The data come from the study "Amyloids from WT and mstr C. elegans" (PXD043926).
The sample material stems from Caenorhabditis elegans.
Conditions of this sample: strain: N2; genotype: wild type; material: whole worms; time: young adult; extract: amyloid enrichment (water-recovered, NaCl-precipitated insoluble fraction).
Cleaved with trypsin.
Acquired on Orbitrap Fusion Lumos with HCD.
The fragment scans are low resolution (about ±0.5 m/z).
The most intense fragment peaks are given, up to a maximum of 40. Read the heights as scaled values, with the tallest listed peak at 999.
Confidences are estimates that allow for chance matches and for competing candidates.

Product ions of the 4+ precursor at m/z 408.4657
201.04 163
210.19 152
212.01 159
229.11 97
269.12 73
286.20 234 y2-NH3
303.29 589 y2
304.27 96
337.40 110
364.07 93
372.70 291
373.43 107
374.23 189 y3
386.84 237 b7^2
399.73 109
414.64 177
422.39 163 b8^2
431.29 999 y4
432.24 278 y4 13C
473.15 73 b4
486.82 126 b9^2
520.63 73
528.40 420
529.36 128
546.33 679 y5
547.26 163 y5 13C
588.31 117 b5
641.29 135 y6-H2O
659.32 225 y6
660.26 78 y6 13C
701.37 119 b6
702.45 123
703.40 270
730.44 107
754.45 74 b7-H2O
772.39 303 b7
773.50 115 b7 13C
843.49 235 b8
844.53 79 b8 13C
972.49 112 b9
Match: KKTDDLAAELDGAQR
Est. probability: 0.99
PTMs: none; Molecular formula: C67H115N21O26; Calculated mass: 1629.8322 Da; Error: +0.9 ppm; Explained intensity: 66%; Organism: Caenorhabditis elegans; Observed mass: 1629.834 Da; Stretches of unproven order: K1-D4, Q14-R15